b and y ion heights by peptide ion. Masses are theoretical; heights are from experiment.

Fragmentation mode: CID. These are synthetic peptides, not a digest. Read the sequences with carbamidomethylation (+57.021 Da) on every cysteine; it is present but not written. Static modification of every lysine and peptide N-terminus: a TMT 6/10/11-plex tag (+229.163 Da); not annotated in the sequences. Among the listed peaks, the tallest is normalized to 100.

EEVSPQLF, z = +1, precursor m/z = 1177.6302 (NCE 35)
359.2128 (6) = b1
488.2554 (35) = b2
504.2816 (3) = y4
587.3238 (38) = b3
591.3137 (2) = y5
674.3558 (89) = b4
771.4086 (3) = b5
819.4247 (1) = y7
899.4672 (55) = b6
1012.5513 (100) = b7

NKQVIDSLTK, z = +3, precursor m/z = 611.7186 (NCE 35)
344.2131 (1) = b1
351.2392 (4) = b2 2+
376.2757 (9) = y1
415.2684 (22) = b3 2+
464.8026 (43) = b4 2+
477.3234 (23) = y2
521.3447 (20) = b5 2+
578.8582 (100) = b6 2+
590.4075 (9) = y3
622.3741 (19) = b7 2+
677.4395 (50) = y4
678.9162 (22) = b8 2+
729.4401 (5) = b9 2+
745.4713 (3) = y9 2+
792.4664 (21) = y5
829.5296 (9) = b3
905.5505 (14) = y6
928.5980 (2) = b4
1004.6190 (3) = y7
1156.7090 (2) = b6

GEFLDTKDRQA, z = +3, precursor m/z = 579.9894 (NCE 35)
287.1917 (1) = b1
374.2146 (27) = y3
416.2343 (6) = b2
474.2772 (85) = y6 2+
531.7907 (5) = y7 2+
563.3027 (7) = b3
625.3633 (9) = b7 2+
661.8669 (10) = y9 2+
676.3867 (6) = b4
682.8768 (78) = b8 2+
726.3882 (1) = y10 2+
760.9273 (2) = b9 2+
791.4137 (100) = b5

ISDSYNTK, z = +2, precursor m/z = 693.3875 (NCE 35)
343.2543 (16) = b1
376.2757 (13) = y1
430.2863 (8) = b2
477.3234 (12) = y2
478.7480 (2) = y6 2+
522.2640 (2) = y7 2+
545.3132 (97) = b3
591.3663 (13) = y3
632.3453 (9) = b4
754.4297 (10) = y4
795.4086 (6) = b5
841.4617 (100) = y5
909.4515 (9) = b6
956.4886 (13) = y6
1010.4992 (6) = b7
1043.5206 (44) = y7

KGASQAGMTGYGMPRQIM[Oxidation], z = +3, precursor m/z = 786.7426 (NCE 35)
465.7923 (18) = b5 2+
501.3109 (14) = b6 2+
529.8216 (36) = b7 2+
587.4281 (5) = b1
595.3418 (32) = b8 2+
644.4496 (9) = b2
645.8657 (41) = b9 2+
660.3497 (27) = y5
674.3764 (36) = b10 2+
715.4867 (9) = b3
755.9080 (100) = b11 2+
848.4117 (18) = y7
849.9390 (23) = b13 2+
930.5773 (5) = b5
1011.4750 (9) = y8
1068.4965 (14) = y9
1097.0873 (9) = b17 2+
1169.5442 (9) = y10